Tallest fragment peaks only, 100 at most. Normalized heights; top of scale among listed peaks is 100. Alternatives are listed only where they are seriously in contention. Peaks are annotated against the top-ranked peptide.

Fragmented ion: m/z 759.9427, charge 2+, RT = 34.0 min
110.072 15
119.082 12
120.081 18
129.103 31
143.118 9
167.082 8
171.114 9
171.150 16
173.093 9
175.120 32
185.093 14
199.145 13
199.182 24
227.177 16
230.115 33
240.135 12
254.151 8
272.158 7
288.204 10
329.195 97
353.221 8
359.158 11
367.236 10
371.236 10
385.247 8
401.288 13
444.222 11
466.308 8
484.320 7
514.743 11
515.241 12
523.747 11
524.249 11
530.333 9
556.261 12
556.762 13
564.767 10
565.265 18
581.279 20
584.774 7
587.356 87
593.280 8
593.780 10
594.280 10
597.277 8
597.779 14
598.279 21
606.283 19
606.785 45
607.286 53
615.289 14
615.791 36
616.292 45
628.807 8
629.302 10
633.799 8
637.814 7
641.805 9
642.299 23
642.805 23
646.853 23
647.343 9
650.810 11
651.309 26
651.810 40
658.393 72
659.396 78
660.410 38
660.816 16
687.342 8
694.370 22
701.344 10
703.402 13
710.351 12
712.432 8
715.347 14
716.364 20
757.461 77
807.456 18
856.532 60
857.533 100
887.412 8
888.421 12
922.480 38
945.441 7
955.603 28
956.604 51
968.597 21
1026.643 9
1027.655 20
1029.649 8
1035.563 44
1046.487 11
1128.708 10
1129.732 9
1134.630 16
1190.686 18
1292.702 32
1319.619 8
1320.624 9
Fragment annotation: 175.12 = y1 +R, 329.20 = y3 +PG, 444.22 = y4 +D, 581.28 = y5 +H, 694.37 = y6 +L, 807.46 = y7 +I, 922.48 = y8 +D, 1035.56 = y9 +I, 1134.63 = y10 +V, 1292.70 = y12 +GT, 646.85 = y12++, 703.40 = y13++ +L, 227.18 = b2 +IL, 385.25 = b4 +GT, 484.32 = b5 +V, 712.43 = b7 +ID, 1190.69 = b11, 367.24 = b4-H2O, 466.31 = b5-H2O, 199.18 = a2, 110.07 = imm H
Candidate: ILGTVIDILHDPGR
Match confidence: secure
Modified residues: none | Elemental formula: C68H115N19O20 | Theoretical neutral mass: 1517.8566 Da | Error: +9.4 ppm | Bond coverage: 11 of 13 | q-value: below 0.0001 | Protein match: Large ribosomal subunit protein uL2 (rpl2, Q6LX08) | Taxon: Methanococcus maripaludis | Observed mass: 1517.871 Da | Order not shown by the fragments: G3-T4, P12-G13
Further peaks fit a co-eluting peptide: TQEKEVGDGTTTAVVVAGELLR [z=3] - 230.12 = b2, 288.20 = y2, 359.16 = b3, 401.29 = y3, 530.33 = y4, 587.36 = y5, 658.39 = y6, 757.46 = y7, 856.53 = y8, 887.41 = b8, 955.60 = y9, 1026.64 = y10

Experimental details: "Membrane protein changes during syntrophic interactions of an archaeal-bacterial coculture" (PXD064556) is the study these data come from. Organisms in this study: Nitratidesulfovibrio vulgaris str. Hildenborough and Methanococcus maripaludis S2. The sample: material: whole cells; medium: CCMA medium, anaerobic, 37 °C; time: stationary phase. Enzyme: trypsin. Instrument and fragmentation method: Orbitrap Exploris 480, HCD.